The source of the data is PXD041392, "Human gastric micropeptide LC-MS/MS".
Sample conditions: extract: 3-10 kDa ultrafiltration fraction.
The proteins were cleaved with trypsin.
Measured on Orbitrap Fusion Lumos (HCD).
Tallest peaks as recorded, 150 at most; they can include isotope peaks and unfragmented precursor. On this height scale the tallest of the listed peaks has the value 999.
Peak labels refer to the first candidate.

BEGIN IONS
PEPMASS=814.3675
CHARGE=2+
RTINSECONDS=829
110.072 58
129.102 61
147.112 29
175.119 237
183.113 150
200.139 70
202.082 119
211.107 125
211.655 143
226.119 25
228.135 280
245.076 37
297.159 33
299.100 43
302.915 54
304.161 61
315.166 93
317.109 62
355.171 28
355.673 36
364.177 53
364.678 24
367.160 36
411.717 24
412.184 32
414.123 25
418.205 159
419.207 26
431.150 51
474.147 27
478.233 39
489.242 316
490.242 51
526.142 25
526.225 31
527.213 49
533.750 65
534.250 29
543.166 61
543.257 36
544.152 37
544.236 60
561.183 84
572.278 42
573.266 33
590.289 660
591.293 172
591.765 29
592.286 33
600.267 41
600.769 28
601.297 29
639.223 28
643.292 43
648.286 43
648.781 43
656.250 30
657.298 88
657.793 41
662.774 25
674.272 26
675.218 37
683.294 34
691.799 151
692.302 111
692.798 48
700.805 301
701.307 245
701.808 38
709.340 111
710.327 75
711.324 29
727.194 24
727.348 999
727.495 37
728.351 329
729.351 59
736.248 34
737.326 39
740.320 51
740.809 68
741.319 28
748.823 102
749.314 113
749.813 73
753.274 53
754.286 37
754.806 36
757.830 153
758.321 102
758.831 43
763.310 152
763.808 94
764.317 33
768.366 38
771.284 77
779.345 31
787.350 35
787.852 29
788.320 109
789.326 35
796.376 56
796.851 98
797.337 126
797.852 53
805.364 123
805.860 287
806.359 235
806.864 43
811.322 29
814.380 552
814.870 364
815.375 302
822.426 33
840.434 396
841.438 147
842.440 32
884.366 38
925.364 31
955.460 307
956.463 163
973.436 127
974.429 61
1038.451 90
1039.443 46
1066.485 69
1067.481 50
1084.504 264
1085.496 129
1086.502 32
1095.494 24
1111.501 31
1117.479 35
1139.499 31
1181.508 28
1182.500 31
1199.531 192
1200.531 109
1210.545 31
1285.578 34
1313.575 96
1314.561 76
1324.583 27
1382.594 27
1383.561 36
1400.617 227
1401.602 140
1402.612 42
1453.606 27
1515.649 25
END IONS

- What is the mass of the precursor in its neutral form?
  Mass (neutral) 1626.720 Da, computed as (m/z − 1.00728) × 2.

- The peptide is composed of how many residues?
  It has 14 residues.

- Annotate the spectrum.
  - 175.119: y1
- 304.161: y2
- 418.205: y3
- 489.242: y4
- 590.289: y5
- 727.348: y6
- 840.434: y7
- 955.460: y8
- 478.233: y8²⁺
- 1084.504: y9
- 1199.531: y10
- 600.267: y10²⁺
- 1313.575: y11
- 657.298: y11²⁺
- 1400.617: y12
- 700.805: y12²⁺
- 757.830: y13²⁺
- 228.135: b2
- 315.166: b3
- 544.236: b5
- 1038.451: b9
- 1139.499: b10
- 1210.545: b11
- 1324.583: b12
- 1453.606: b13
- 572.278: y5-H2O
- 573.266: y5-NH3
- 709.340: y6-H2O
- 710.327: y6-NH3
- 822.426: y7-H2O
- 411.717: y7-H2O²⁺
- 1066.485: y9-H2O
- 533.750: y9-H2O²⁺
- 1181.508: y10-H2O
- 1182.500: y10-NH3
- 648.286: y11-H2O²⁺
- 1382.594: y12-H2O
- 691.799: y12-H2O²⁺
- 748.823: y13-H2O²⁺
- 749.314: y13-NH3²⁺
- 211.107: b2-NH3
- 297.159: b3-H2O
- 412.184: b4-NH3
- 526.225: b5-H2O
- 527.213: b5-NH3
- 656.250: b6-NH3
- 771.284: b7-NH3
- 884.366: b8-NH3
- 200.139: a2
- 1111.501: a10
- 805.364: precursor-H2O²⁺
- 805.860: precursor-NH3²⁺
- 202.082: int NS
- 245.076: int DE
- 299.100: int SND-H2O
- 317.109: int SND
- 431.150: int NSND
- 474.147: int NDED
- 110.072: imm H
- 419.207: y3 iso1
- 490.242: y4 iso1
- 534.250: y9-H2O²⁺ iso1
- 591.293: y5 iso1
- 600.769: y10²⁺ iso1
- 692.302: y12-H2O²⁺ iso1
- 692.798: y12-H2O²⁺ iso2
- 701.307: y12²⁺ iso1
- 701.808: y12²⁺ iso2
- 711.324: y6-NH3 iso1
- 728.351: y6 iso1
- 729.351: y6 iso2
- 749.813: y13-NH3²⁺ iso1
- 806.359: precursor-NH3²⁺ iso1
- 806.864: precursor-NH3²⁺ iso2
- 841.438: y7 iso1
- 842.440: y7 iso2
- 956.463: y8 iso1
- 1067.481: y9-H2O iso1
- 1200.531: y10 iso1

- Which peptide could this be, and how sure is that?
  LNSNDEDIHTANER
Est. probability: 99%

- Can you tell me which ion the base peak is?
  The peak at m/z 727.348 comes from y6, that is, the last 6 residues (HTANER), charge 1+.